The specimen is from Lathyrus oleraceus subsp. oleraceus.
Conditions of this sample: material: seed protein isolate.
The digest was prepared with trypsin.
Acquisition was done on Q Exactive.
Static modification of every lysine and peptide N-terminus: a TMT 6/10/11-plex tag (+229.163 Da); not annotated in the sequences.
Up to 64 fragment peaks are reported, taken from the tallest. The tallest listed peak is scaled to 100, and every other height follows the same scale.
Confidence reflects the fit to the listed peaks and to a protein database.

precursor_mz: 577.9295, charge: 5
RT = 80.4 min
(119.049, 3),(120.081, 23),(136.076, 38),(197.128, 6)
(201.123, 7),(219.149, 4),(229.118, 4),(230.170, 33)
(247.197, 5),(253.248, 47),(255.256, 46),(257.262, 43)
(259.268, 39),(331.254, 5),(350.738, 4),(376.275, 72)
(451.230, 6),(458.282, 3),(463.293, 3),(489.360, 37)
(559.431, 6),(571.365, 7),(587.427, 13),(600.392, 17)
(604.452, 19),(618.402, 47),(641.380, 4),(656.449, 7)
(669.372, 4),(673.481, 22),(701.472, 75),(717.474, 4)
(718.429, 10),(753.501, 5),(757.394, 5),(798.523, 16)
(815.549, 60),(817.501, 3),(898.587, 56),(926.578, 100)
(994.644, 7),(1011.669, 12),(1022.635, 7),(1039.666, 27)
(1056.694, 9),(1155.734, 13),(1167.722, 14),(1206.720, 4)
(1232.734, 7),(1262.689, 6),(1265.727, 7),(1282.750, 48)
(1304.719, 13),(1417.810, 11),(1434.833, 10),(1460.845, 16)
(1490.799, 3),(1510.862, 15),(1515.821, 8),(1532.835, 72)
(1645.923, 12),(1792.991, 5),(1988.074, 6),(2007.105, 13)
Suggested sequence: KNPQLQDLDIFVNYVEIK and a sodium ion in place of a proton (+21.982 Da), position not fixed by the fragments
Confidence in the match: good
Matched peaks:
(119.049, 3) <?>,(120.081, 23) <Imm-F>,(136.076, 38) <Imm-Y>,(197.128, 6) <?>
(201.123, 7) <int(LD-CO)>,(219.149, 4) <?>,(229.118, 4) <int(LD)>,(230.170, 33) <tag ion>
(247.197, 5) <?>,(253.248, 47) <?>,(255.256, 46) <?>,(257.262, 43) <?>
(259.268, 39) <?>,(331.254, 5) <?>,(350.738, 4) <?>,(376.275, 72) <y_1>
(451.230, 6) <?>,(458.282, 3) <?>,(463.293, 3) <?>,(489.360, 37) <y_2>
(559.431, 6) <a_1>,(571.365, 7) <?>,(587.427, 13) <b_1>,(600.392, 17) <y_3-H2O>
(604.452, 19) <?>,(618.402, 47) <y_3>,(641.380, 4) <?>,(656.449, 7) <?>
(669.372, 4) <?>,(673.481, 22) <a_2>,(701.472, 75) <b_2>,(717.474, 4) <y_4>
(718.429, 10) <?>,(753.501, 5) <?>,(757.394, 5) <?>,(798.523, 16) <b_3>
(815.549, 60) <?>,(817.501, 3) <?>,(898.587, 56) <a_4>,(926.578, 100) <b_4>
(994.644, 7) <?>,(1011.669, 12) <a_5>,(1022.635, 7) <b_5-NH3>,(1039.666, 27) <b_5>
(1056.694, 9) <?>,(1155.734, 13) <?>,(1167.722, 14) <b_6>,(1206.720, 4) <?>
(1232.734, 7) <?>,(1262.689, 6) <?>,(1265.727, 7) <?>,(1282.750, 48) <?>
(1304.719, 13) <b_7>,(1417.810, 11) <b_8>,(1434.833, 10) <?>,(1460.845, 16) <?>
(1490.799, 3) <?>,(1510.862, 15) <?>,(1515.821, 8) <b_9-NH3>,(1532.835, 72) <b_9>
(1645.923, 12) <b_10>,(1792.991, 5) <b_11>,(1988.074, 6) <b_13-H2O>,(2007.105, 13) <?>